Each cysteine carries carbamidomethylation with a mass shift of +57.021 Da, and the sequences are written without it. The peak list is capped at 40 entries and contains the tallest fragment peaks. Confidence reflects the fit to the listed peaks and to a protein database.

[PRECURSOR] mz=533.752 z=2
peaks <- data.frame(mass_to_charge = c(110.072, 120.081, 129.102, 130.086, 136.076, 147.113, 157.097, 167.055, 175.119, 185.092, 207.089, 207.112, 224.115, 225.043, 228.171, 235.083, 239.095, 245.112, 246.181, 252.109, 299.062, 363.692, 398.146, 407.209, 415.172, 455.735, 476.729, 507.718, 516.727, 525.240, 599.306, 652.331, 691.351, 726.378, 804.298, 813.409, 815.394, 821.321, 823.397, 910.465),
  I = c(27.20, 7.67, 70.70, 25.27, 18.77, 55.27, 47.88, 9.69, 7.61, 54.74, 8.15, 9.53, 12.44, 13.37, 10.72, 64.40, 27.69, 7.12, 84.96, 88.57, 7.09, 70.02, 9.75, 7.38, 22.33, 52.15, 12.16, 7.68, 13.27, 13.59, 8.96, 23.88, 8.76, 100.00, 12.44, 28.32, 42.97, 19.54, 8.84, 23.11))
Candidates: {"NHYSFGDVK": "99%"}
Mods: none
Molecular formula: C48H67N13O15
Theoretical neutral mass: 1065.4880 Da
Explained intensity: 54%
Cleavages seen: 5 of 8
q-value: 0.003
Protein's organism: Burkholderia thailandensis
Peptide ends: one end was not made by the enzyme
Stretches of unproven order: S4-D7
Marked peaks:
b2 252.109
y2 246.181
y1-H2O 129.102
b2-NH3 235.083
y1 147.113
y7 815.394
immonium H 110.072
y1-NH3 130.086
y6 652.331
b3 415.172
b7 821.321
immonium Y 136.076
precursor-NH3^2 525.240
a2 224.115
b7-NH3 804.298
y8^2 476.729
y2-H2O 228.171
b3-NH3 398.146
immonium F 120.081

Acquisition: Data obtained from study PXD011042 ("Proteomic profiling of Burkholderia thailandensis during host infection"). The study's record names Homo sapiens and Burkholderia thailandensis. Digestion: trypsin. Tandem mass spectra were obtained on Q Exactive.